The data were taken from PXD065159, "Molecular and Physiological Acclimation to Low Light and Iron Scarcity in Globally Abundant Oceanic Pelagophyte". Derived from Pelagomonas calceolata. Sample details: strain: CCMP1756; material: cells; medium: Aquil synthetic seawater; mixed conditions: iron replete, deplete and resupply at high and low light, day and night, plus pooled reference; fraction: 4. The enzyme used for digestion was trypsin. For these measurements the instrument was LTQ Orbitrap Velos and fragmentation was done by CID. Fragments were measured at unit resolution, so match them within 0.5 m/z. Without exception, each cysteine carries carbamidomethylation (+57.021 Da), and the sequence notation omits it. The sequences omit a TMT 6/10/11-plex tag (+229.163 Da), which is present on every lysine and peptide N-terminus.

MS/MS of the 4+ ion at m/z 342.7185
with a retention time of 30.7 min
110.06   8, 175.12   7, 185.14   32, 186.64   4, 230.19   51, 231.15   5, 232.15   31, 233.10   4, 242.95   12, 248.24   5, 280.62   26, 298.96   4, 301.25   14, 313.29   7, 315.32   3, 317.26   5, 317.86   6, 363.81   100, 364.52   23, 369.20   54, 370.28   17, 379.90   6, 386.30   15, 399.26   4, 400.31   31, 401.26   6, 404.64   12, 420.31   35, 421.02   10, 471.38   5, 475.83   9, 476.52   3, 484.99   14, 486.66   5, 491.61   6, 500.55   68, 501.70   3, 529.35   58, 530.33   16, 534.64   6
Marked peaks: 175.12: y1, 232.15: y2, 369.20: y3, 185.14: y3++, 363.81: y4++, 242.95: y4+++, 420.31: y5++, 280.62: y5+++, 484.99: y6++, 301.25: b1, 400.31: b2, 529.35: b3, 500.55: b5++, 475.83: y6-H2O++, 110.06: Imm-H, 370.28: y3 isotope, 401.26: b2 isotope, 530.33: b3 isotope
Interpretation: AVEIKHGR
Reliability: 99%
Lower-ranked matches: -
PTMs: only the fixed ones; Elemental formula: C55[13C]8H108N16[15N]2O15; Calculated mass: 1366.8451 Da; Bond coverage: 7 of 7; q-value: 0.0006; Residues the ladder does not order: none